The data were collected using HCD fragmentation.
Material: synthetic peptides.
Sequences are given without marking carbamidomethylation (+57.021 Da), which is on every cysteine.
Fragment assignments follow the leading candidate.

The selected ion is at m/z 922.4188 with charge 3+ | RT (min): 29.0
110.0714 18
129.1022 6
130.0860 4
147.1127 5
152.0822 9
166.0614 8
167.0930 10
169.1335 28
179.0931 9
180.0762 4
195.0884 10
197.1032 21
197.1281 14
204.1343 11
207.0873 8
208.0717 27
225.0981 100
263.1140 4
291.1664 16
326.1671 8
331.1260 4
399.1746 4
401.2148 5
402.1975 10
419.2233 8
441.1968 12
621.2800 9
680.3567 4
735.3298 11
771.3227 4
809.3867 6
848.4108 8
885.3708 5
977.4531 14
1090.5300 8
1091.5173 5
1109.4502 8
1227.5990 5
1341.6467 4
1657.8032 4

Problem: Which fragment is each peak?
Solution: 147.11: y1; 204.13: y2; 291.17: y3; 419.22: y4; 621.28: y6; 735.33: y7; 848.41: y8; 977.45: y9; 1090.53: y10; 1227.60: y11; 1341.65: y12; 225.10: b2; 1109.45: b11; 129.10: y1-H2O; 130.09: y1-NH3; 401.21: y4-H2O; 402.20: y4-NH3; 207.09: b2-H2O; 197.10: a2; 169.13: internal PV-CO; 197.13: internal PV; 331.13: internal TDN; 399.17: internal FNH; 441.20: internal PVED; 110.07: immonium H

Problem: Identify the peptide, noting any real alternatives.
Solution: SHPVEDGGTDNPAFNHIELNSDQSGK
Assignment confidence: very strong, 99%

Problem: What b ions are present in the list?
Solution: b2 and b11.

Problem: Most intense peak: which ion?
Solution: The ion at m/z 225.0981 is b2, corresponding to the first 2 residues (SH), charge 1+.